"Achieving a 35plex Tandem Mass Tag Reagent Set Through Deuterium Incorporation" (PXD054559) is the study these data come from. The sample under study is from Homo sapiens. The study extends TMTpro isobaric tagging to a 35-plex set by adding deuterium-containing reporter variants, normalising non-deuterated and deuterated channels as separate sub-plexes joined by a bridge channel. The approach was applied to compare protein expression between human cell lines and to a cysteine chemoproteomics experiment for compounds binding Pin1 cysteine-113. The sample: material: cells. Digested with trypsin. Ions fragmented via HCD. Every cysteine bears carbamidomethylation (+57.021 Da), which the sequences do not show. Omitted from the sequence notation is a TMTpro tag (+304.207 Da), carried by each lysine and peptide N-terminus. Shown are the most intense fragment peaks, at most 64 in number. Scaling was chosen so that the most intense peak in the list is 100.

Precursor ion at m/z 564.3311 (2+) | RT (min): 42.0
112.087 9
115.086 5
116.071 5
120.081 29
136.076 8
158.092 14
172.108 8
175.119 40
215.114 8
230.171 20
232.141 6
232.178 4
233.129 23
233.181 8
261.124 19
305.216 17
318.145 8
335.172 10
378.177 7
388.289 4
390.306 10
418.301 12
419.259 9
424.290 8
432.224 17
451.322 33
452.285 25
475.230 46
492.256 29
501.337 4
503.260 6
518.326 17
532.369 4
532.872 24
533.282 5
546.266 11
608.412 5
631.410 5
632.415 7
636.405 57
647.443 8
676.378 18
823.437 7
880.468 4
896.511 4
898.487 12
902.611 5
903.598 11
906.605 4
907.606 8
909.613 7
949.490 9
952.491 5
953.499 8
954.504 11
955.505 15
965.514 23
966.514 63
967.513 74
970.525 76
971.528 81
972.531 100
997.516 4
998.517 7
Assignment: FLAPYGR
ID confidence: fair
Annotation:
112.087 9 immonium R-NH3
115.086 5 unknown
116.071 5 unknown
120.081 29 immonium F
136.076 8 immonium Y
158.092 14 y1-NH3
172.108 8 unknown
175.119 40 y1
215.114 8 y2-NH3
230.171 20 unknown
232.141 6 y2
232.178 4 unknown
233.129 23 unknown
233.181 8 unknown
261.124 19 unknown
305.216 17 whole tag
318.145 8 internal PYG
335.172 10 unknown
378.177 7 y3-NH3
388.289 4 unknown
390.306 10 unknown
418.301 12 unknown
419.259 9 unknown
424.290 8 a1
432.224 17 unknown
451.322 33 unknown
452.285 25 b1
475.230 46 y4-NH3
492.256 29 y4
501.337 4 unknown
503.260 6 unknown
518.326 17 unknown
532.369 4 unknown
532.872 24 unknown
533.282 5 unknown
546.266 11 y5-NH3
608.412 5 a3
631.410 5 unknown
632.415 7 unknown
636.405 57 b3
647.443 8 unknown
676.378 18 y6
823.437 7 unknown
880.468 4 unknown
896.511 4 unknown
898.487 12 unknown
902.611 5 unknown
903.598 11 unknown
906.605 4 unknown
907.606 8 unknown
909.613 7 unknown
949.490 9 unknown
952.491 5 unknown
953.499 8 unknown
954.504 11 unknown
955.505 15 unknown
965.514 23 unknown
966.514 63 unknown
967.513 74 unknown
970.525 76 unknown
971.528 81 unknown
972.531 100 unknown
997.516 4 unknown
998.517 7 unknown